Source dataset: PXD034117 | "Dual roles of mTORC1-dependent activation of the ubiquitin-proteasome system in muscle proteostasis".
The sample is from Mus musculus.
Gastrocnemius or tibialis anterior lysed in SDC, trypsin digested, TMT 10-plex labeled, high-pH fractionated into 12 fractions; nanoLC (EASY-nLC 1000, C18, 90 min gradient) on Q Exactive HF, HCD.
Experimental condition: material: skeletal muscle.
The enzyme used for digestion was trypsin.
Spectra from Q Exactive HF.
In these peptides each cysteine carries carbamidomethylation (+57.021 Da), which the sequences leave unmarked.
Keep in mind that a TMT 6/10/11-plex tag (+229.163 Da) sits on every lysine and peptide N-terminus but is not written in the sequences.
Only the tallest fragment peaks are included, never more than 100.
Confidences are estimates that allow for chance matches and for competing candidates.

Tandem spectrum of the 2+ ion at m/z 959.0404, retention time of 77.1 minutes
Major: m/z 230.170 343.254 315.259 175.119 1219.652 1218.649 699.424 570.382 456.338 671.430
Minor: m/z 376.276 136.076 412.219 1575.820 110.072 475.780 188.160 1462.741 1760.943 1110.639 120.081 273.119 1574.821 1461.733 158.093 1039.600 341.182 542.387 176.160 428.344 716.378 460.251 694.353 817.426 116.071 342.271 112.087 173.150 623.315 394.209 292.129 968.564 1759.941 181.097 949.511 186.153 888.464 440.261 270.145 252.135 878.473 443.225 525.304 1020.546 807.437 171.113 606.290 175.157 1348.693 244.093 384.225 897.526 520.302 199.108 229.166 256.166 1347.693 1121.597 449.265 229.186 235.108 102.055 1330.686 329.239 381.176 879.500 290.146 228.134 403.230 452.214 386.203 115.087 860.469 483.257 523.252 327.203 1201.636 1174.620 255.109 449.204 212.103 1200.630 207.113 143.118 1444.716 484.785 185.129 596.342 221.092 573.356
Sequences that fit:
1. IINEPTAAAIAYGLDR - almost certain
Mods: only the fixed ones; Elemental formula: C83[13C]4H142N21[15N]O26; Theoretical neutral mass: 1916.0570 Da; Explained intensity: 81%; Cleavages seen: 15 of 15; Measured neutral mass: 1916.066 Da; Order not fixed by the main ion series: none
Peak labels:
mz,ion
102.055,Imm-E
112.087,Imm-R-NH3
136.076,Imm-Y
143.118,int. GL-CO
158.093,y1-NH3
171.113,int. GL
175.119,y1
181.097,int. PT-H2O
185.129,int. AI
199.108,int. PT
207.113,int. AY-CO
221.092,int. YG
228.134,int. IN
230.170,whole tag
235.108,int. AY
244.093,int. NE
252.135,int. PTA-H2O
256.166,int. AAI
270.145,int. PTA
273.119,y2-NH3
290.146,y2
292.129,int. AYG
315.259,a1
327.203,int. AAAI
341.182,int. PTAA
343.254,b1
386.203,y3-NH3
403.230,y3
412.219,int. PTAAA
428.344,a2
443.225,y4-NH3
449.204,int. YGLD
456.338,b2
460.251,y4
525.304,int. PTAAAI
542.387,a3
570.382,b3
606.290,y5-NH3
623.315,y5
671.430,a4
694.353,y6
699.424,b4
807.437,y7
860.469,y8-H2O
878.473,y8
897.526,b6
949.511,y9
968.564,b7
1020.546,y10
1039.600,b8
1110.639,b9
1121.597,y11
1200.630,y12-H2O
1201.636,y12-H2O iso1
1218.649,y12
1219.652,y12 iso1
1347.693,y13
1348.693,y13 iso1
1444.716,y14-NH3
1461.733,y14
1462.741,y14 iso1
1574.821,y15
1575.820,y15 iso1